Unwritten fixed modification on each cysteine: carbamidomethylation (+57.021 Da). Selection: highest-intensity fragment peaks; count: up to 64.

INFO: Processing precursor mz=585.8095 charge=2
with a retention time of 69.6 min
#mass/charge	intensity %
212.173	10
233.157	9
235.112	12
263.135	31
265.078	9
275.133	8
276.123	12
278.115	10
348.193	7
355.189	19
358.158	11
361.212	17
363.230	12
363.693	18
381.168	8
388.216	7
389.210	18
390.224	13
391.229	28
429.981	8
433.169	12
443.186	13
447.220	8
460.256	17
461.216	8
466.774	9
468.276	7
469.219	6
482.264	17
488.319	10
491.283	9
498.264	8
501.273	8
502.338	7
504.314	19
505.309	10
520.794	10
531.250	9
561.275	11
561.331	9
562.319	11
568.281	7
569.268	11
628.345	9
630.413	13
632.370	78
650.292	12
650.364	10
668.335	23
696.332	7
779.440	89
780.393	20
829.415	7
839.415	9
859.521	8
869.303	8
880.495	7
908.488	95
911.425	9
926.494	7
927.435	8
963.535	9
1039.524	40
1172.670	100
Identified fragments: y7 at 780.393 | b3 +KYV at 391.229 | b4 +I at 504.314 | b5 +G at 561.331 | b6 +A at 632.370 | b7 +F at 779.440 | b7^2 at 390.224 | b8 +E at 908.488 | b9 +M at 1039.524 | b2-NH3 at 275.133 | a3 at 363.230
Top hit: KYVIGAFEML
Confidence in the match: 0.99
Close rivals: none found
Precursor error: -9.4 ppm
Backbone bonds with an ion: 7 of 9
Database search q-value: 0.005
Order not shown by the fragments: K1-V3

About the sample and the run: Peptides were generated by digestion with trypsin.